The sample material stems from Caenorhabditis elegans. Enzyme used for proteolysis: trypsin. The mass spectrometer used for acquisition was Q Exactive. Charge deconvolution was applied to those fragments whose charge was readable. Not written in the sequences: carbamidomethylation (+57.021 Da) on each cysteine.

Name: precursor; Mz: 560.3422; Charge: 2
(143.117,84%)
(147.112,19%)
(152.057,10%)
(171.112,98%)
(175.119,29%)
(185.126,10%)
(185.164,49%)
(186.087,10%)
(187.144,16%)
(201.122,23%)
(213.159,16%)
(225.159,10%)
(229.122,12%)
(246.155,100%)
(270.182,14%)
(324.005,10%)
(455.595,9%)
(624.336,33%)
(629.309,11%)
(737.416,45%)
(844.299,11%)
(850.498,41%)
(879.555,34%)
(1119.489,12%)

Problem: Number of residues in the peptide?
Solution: 10 residues long.

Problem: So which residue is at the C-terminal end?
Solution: The residue is lysine (K).

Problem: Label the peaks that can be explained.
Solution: y1 +K = 147.112, y5 = 624.336, y6 +L = 737.416, y7 +L = 850.498, b2 +AV = 171.112, b3 +V = 270.182, a2 = 143.117, internal VL-CO = 185.164, internal VT = 201.122, internal VL = 213.159

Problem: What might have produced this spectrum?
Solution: AVVLLYNVTK (confidence 0.99)

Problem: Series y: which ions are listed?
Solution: y1, y5, y6 and y7.

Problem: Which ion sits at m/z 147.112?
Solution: The peak at m/z 147.112 comes from y1, that is, the last residue (K), charge 1+.

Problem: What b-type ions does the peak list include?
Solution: b2 and b3.